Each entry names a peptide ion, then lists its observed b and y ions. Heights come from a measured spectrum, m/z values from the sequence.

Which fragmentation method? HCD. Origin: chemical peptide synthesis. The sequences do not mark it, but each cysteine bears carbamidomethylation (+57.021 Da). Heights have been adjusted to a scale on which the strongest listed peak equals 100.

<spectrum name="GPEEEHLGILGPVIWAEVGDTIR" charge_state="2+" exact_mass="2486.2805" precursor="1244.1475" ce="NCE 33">
<mass_to_charge>155.081 175.119 284.124 288.203 389.251 413.167 504.278 542.209 561.299 660.367 679.268 789.410 792.352 849.374 860.447 962.458 973.547 1038.068 1046.526 1075.542 1102.589 1132.563 1159.611 1328.684 1355.732 1412.753 1441.769 1525.837 1638.921 1695.943 1809.027 1827.928 1946.086</mass_to_charge>
<intensity>3 18 6 4 52 8 6 7 18 19 61 12 89 50 18 74 20 5 28 53 4 24 15 7 37 100 8 82 19 76 22 3 4</intensity>
<annotation>"b2" "y1" "b3" "y2" "y3" "b4" "y4" "b5" "y5" "y6" "b6" "y7" "b7" "b8" "y8" "b9" "y18++" "y19++" "y9" "b10" "y20++" "b11" "y10" "b13" "y12" "y13" "b14" "y14" "y15" "y16" "y17" "b17" "y18"</annotation>
</spectrum>

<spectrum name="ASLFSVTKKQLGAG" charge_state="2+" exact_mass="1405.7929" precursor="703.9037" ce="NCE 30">
<mass_to_charge>147.076 159.076 204.098 272.160 317.182 401.743 419.229 445.241 451.277 494.793 506.261 545.816 568.327 573.336 602.358 605.329 624.869 630.869 666.388 668.385 701.430 706.377 802.478 901.547 962.567 988.579 1090.625 1135.647 1203.710 1248.731</mass_to_charge>
<intensity>12 16 9 54 18 4 21 12 7 48 16 14 93 43 29 7 57 12 12 30 38 7 96 41 11 100 14 45 4 4</intensity>
<annotation>"y2" "b2" "y3" "b3" "y4" "y8++" "b4" "y5" "y9++" "y10++" "b5" "b10++" "y11++" "y6" "b11++" "b6" "y12++" "b12++" "b13++" "y13++" "y7" "b7" "y8" "y9" "b9" "y10" "b10" "y11" "b11" "y12"</annotation>
</spectrum>

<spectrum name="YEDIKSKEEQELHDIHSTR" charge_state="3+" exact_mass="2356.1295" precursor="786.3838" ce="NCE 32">
<mass_to_charge>175.119 276.167 293.113 363.199 408.140 433.217 489.759 500.258 521.224 554.281 613.342 618.310 682.831 690.320 728.369 736.351 746.862 747.353 811.400 815.391 854.916 865.427 872.905 918.964 975.506 978.512 997.976 1033.019 1097.540 1107.554 1122.531 1235.613 1364.655 1379.633 1492.717 1493.698</mass_to_charge>
<intensity>15 6 36 21 100 42 18 39 9 6 58 6 12 3 67 9 6 21 21 9 97 64 15 73 18 21 6 33 9 9 6 6 3 6 6 9</intensity>
<annotation>"y1" "y2" "b2" "y3" "b3" "y7++" "y8++" "y4" "b4" "y9++" "y5" "y10++" "y11++" "b11++" "y6" "b6" "b12++" "y12++" "y13++" "b13++" "y14++" "y7" "b14++" "y15++" "y16++" "y8" "b16++" "y17++" "y18++" "y9" "b9" "y10" "y11" "b11" "b12" "y12"</annotation>
</spectrum>

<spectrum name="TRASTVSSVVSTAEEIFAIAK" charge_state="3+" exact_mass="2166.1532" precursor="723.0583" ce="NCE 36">
<mass_to_charge>147.113 218.150 258.156 308.674 329.193 331.234 352.190 395.706 402.271 416.225 445.241 494.775 517.273 549.340 616.341 662.424 703.373 753.376 790.405 889.474 920.509 988.542 991.546 1075.574 1092.594 1176.622 1179.626 1247.659 1278.694</mass_to_charge>
<intensity>18 34 3 8 2 20 3 5 29 3 2 5 23 34 18 18 20 2 89 100 30 27 24 7 11 3 23 3 7</intensity>
<annotation>"y1" "y2" "b2" "b6++" "b3" "y3" "b7++" "b8++" "y4" "b4" "b9++" "b10++" "b5" "y5" "b6" "y6" "b7" "b15++" "b8" "b9" "y8" "b10" "y9" "b11" "y10" "b12" "y11" "b13" "y12"</annotation>
</spectrum>